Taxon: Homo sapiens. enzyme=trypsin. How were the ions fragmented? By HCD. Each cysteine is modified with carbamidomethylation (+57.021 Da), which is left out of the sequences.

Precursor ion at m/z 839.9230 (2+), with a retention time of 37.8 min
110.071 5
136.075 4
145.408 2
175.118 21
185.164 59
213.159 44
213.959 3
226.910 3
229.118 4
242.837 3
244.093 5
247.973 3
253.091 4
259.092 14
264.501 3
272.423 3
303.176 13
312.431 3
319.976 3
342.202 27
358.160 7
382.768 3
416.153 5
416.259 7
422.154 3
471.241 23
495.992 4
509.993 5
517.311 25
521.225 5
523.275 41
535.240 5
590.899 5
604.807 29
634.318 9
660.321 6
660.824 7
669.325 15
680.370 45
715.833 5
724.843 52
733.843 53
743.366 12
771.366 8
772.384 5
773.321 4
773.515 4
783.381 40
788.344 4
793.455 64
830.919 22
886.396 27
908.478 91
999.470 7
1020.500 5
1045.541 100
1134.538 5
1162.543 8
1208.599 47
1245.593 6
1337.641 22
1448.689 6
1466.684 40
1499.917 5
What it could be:
1) IVEEYHDLYTLQR (99%)
Calculated monoisotopic mass: 1677.8362 Da
Share of listed intensity explained: 91%
Protein match: Axonemal dynein light chain domain-containing protein 1 (AXDND1, Q5T1B0)
Position in protein: 371-383
Protein's organism: Homo sapiens
Order not fixed by the main ion series: none
Matched peaks:
| m/z | ion |
|---|---|
| 175.118 | y(1) +R |
| 303.176 | y(2) +Q |
| 416.259 | y(3) +L |
| 517.311 | y(4) +T |
| 680.370 | y(5) +Y |
| 793.455 | y(6) +L |
| 908.478 | y(7) +D |
| 1045.541 | y(8) +H |
| 523.275 | y(8)^2 |
| 1208.599 | y(9) +Y |
| 604.807 | y(9)^2 |
| 1337.641 | y(10) +E |
| 669.325 | y(10)^2 |
| 1466.684 | y(11) +E |
| 733.843 | y(11)^2 |
| 783.381 | y(12)^2 +V |
| 213.159 | b(2) +IV |
| 342.202 | b(3) +E |
| 471.241 | b(4) +E |
| 771.366 | b(6) +YH |
| 886.396 | b(7) +D |
| 999.470 | b(8) +L |
| 1162.543 | b(9) +Y |
| 660.321 | y(10)-H2O^2 |
| 1448.689 | y(11)-H2O |
| 724.843 | y(11)-H2O^2 |
| 185.164 | a(2) |
| 743.366 | a(6) |
| 1134.538 | a(9) |
| 830.919 | parent-H2O^2 |
| 229.118 | int VE |
| 253.091 | int HD |
| 259.092 | int EE |
| 358.160 | int VEE |
| 416.153 | int YHD |
| 422.154 | int EEY |
| 521.225 | int VEEY |
| 110.071 | imm. H |
| 136.075 | imm. Y |
| 660.824 | y(10)-H2O^2 isotope |